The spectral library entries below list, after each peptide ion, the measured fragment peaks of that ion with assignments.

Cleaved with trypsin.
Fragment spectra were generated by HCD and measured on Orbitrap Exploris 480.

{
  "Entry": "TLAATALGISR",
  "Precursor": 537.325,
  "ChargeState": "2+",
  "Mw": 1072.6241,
  "ions": [[101.07,0.068],[102.06,0.090],[104.05,0.427],[120.08,0.364],[129.07,0.094],[129.10,0.280],[143.12,0.123],[155.08,0.138],[157.13,0.449],[171.08,0.221],[175.12,0.385,"y1"],[185.13,0.423],[187.14,1.000,"a2"],[189.09,0.283],[191.12,0.186],[215.14,0.371,"b2"],[217.08,0.590],[219.11,0.333],[226.12,0.161],[245.13,0.068,"y2-NH3"],[262.15,0.103,"y2"],[286.18,0.168,"b3"],[314.17,0.077],[318.18,0.096],[375.24,0.105,"y3"],[387.20,0.118],[397.21,0.112],[403.23,0.080],[422.75,0.081],[432.26,0.121,"y4"],[459.25,0.743],[474.27,0.198],[476.29,0.272],[516.24,0.094],[545.31,0.706],[616.38,0.169,"y6"],[623.36,0.425],[624.36,0.547],[629.33,0.073],[658.39,0.257],[686.35,0.401],[692.37,0.175],[717.43,0.328,"y7"],[724.40,0.428],[725.41,0.683],[757.39,0.592],[759.44,0.336],[763.42,0.145],[788.47,0.325,"y8"],[820.43,0.447],[831.43,0.098],[838.44,0.074],[839.43,0.076],[841.49,0.086,"y9-H2O"],[844.49,0.071],[855.45,0.138],[856.45,0.728],[859.50,0.924,"y9"],[870.47,0.083],[888.48,0.356],[917.48,0.187],[927.50,0.085],[959.52,0.216],[971.47,0.115]]
}
Match confidence: 99%

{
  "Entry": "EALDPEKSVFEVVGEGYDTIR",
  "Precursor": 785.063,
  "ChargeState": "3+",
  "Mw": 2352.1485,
  "ions": [[101.16,0.036],[102.06,0.075,"a1"],[120.08,0.144,"Imm-F"],[129.10,0.051,"int. VG-CO"],[136.08,0.039,"Imm-Y"],[157.10,0.022,"int. VG"],[171.15,0.030],[173.09,0.038,"a2"],[175.12,0.060,"y1"],[183.08,0.025,"b2-H2O"],[187.07,0.028,"int. GE"],[201.09,0.105,"b2"],[201.12,0.036,"int. LD-CO"],[229.12,0.048,"int. LD"],[277.12,0.081,"int. FE"],[296.16,0.043,"b3-H2O"],[314.17,0.032,"b3"],[355.20,0.035,"int. PEK"],[365.19,0.026],[376.19,0.022,"int. VFE"],[389.25,0.083,"y3"],[409.21,0.024],[411.19,0.068,"b4-H2O"],[429.20,0.077,"b4"],[446.71,0.020,"y8-H2O^2"],[504.28,0.053,"y4"],[549.78,0.022,"b10-H2O^2"],[558.79,0.042,"b10^2"],[566.25,0.022],[591.31,0.025],[609.31,0.027],[614.30,0.021,"b11-H2O^2"],[623.31,0.112,"b11^2"],[667.35,0.094,"y5"],[672.84,0.034,"b12^2"],[688.37,0.042,"int. PEKSVF"],[724.37,0.336,"y6"],[817.41,0.163],[835.40,0.026,"y7-H2O"],[852.42,0.023,"b8-H2O"],[853.41,0.173,"y7"],[870.44,0.026],[892.43,0.034,"y8-H2O"],[893.42,0.038],[910.43,1.000,"y8"],[910.67,0.022],[916.47,0.096],[932.44,0.048],[933.47,0.033],[951.50,0.054],[963.49,0.039],[969.50,0.079,"b9"],[1009.50,0.356,"y9"],[1031.51,0.020],[1045.52,0.023],[1092.55,0.020],[1098.55,0.039,"b10-H2O"],[1108.56,0.067,"y10"],[1116.56,0.061,"b10"],[1227.60,0.044,"b11-H2O"],[1237.62,0.050,"y11"],[1245.61,0.191,"b11"],[1344.69,0.073,"b12"],[1345.68,0.077,"b12 M+1"]]
}
Match confidence: 99%

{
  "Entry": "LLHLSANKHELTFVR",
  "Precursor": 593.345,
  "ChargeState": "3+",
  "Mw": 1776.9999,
  "ions": [[110.07,0.409,"Imm-H"],[129.10,0.205],[136.08,0.102],[143.12,0.286],[147.11,0.115],[159.11,0.144],[171.11,0.385],[173.13,0.124],[175.12,0.125,"y1"],[183.15,0.057],[187.11,0.122],[199.18,0.111,"a2"],[223.16,0.073],[240.14,0.351],[251.15,0.156],[258.15,0.355],[311.21,0.071],[329.18,0.220],[330.19,0.061],[335.18,0.079],[339.21,0.147],[357.22,0.065],[364.24,0.187,"b3"],[379.20,0.059],[379.70,0.122],[410.24,0.068],[414.72,0.057],[415.22,0.111],[444.73,0.126],[451.25,0.174,"y7^2"],[492.26,0.077],[492.76,0.332],[493.26,1.000],[517.95,0.344,"y13^3"],[518.29,0.385,"y13^3 M+1"],[522.30,0.075,"y4"],[529.25,0.139],[547.26,0.345],[548.26,0.350],[555.65,0.064,"y14^3"],[555.98,0.088,"y14^3 M+1"],[584.30,0.098],[607.84,0.061,"y10^2"],[635.39,0.149,"b6"],[651.36,0.243,"y11^2"],[661.35,0.061],[707.90,0.296,"y12^2"],[710.84,0.070],[757.39,0.571],[758.40,0.993],[764.43,0.221,"y6"],[776.43,0.155,"y13^2"],[783.31,0.077],[828.43,0.224],[829.44,0.645],[867.51,0.078],[887.46,0.059],[888.46,0.213],[901.50,0.152,"y7"],[928.50,0.130],[985.51,0.113],[1014.53,0.071],[1015.54,0.355],[1086.57,0.112]]
}
Match confidence: 99%